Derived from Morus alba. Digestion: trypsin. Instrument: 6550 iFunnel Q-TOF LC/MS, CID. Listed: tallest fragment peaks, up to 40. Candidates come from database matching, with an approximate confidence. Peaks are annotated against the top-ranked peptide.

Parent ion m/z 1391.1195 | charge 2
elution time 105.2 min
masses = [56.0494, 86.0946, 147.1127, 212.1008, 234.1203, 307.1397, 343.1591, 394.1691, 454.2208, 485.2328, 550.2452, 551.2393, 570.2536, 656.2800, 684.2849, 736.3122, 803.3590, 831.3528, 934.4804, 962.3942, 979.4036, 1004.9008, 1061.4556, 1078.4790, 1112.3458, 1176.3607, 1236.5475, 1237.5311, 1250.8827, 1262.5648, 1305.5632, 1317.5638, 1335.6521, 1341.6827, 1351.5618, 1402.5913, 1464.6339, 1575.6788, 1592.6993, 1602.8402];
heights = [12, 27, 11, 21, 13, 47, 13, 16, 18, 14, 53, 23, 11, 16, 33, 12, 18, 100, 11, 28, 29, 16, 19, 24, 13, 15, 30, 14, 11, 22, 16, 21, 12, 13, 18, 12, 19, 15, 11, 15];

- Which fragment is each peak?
  147.1127 is y(1)+ +K, 307.1397 is y(2)+ +C(+57.02), 550.2452 is y(4)+ +GW, 736.3122 is y(5)+ +W, 979.4036 is y(7)+ +NE, 1078.4790 is y(8)+ +V, 1236.5475 is y(10)+ +GT, 1351.5618 is y(11)+ +D, 1464.6339 is y(12)+ +L, 1592.6993 is y(13)+ +Q, 684.2849 is b(6)+, 831.3528 is b(7)+ +F, 962.3942 is b(8)+ +M, 1061.4556 is b(9)+ +V, 1317.5638 is b(11)+ +QQ, 1575.6788 is y(13)-NH3+, 343.1591 is internal-IDN, 485.2328 is internal-QQLD, 86.0946 is L/I immonium

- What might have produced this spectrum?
  (-17.03)-QTEIDNFMVQQLDGTVNEWGWC(+57.02)K
Probability correct: 99%
Lower-ranked matches: none

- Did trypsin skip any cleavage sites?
  Zero missed sites.

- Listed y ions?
  y1, y2, y4, y5, y7, y8, y10, y11, y12 and y13.